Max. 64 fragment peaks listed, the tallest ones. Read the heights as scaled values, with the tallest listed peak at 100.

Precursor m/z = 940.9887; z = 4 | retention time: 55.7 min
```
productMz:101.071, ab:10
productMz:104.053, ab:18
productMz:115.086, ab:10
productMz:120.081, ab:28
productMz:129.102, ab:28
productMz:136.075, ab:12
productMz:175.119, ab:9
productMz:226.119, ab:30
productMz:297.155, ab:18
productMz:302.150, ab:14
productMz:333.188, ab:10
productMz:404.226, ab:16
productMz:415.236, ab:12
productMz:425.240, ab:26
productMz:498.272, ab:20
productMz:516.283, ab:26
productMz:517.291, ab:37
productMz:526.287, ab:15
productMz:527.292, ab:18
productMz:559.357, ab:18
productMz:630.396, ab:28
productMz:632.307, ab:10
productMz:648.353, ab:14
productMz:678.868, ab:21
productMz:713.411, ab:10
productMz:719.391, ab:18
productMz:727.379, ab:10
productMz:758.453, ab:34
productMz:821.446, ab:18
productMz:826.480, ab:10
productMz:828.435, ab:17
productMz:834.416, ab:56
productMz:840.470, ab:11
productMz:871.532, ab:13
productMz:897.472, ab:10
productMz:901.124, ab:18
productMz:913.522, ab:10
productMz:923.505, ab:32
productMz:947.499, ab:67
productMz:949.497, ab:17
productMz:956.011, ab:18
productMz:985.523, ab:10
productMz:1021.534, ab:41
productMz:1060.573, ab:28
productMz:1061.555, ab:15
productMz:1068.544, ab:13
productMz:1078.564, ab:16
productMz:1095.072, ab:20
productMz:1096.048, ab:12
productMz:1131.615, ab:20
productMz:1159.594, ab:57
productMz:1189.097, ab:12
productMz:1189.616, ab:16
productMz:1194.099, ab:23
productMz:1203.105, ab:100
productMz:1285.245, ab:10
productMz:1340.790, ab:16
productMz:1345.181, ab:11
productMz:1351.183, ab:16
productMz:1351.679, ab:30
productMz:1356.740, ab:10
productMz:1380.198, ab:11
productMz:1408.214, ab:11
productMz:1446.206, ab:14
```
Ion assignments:
| m/z | ion |
|---|---|
| 101.07 | immonium Q |
| 104.05 | immonium M |
| 120.08 | immonium F |
| 175.12 | y1+ |
| 226.12 | int(PQ) |
| 297.16 | int(PQA) |
| 333.19 | y3+ |
| 404.23 | y4+ |
| 648.35 | y6+ |
| 678.87 | y13++ |
| 719.39 | y7+ |
| 821.45 | b16++ |
| 834.42 | y8+ |
| 901.12 | b26+++ |
| 947.50 | y9+ |
| 956.01 | b19++ |
| 1021.53 | b20++ |
| 1060.57 | y10+ |
| 1068.54 | b11-NH3+ |
| 1095.07 | b21++ |
| 1131.62 | y11+ |
| 1159.59 | b22++ |
| 1194.10 | b23-H2O++ |
| 1203.11 | b23++ |
| 1351.18 | b26++ |
| 1351.68 | b26++ isotope |
| 1356.74 | y13+ |
Peptide: MGVTAGDRILATADRIPTAMFESPQAIIDAMIASAR
Est. probability: 90%
Formula: C161H270N46O51S3
Calculated monoisotopic mass: 3759.9110 Da
Precursor mass error: +3.9 ppm
Bonds covered: 15 of 35
Species: Akkermansia muciniphila
Order taken from the database: M1-I16, P17-A19, P24-Q25, M31-I32, S34-A35

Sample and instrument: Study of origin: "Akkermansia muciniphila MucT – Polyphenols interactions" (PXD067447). Sampled organism(s): Akkermansia muciniphila ATCC BAA-835. Experimental condition: strain: MucT (ATCC BAA-835); material: cells; medium: basal medium; treatment: vehicle control; time: 21 h. Protease used: trypsin. The instrument in this experiment was Orbitrap Exploris 480; ions were fragmented by HCD.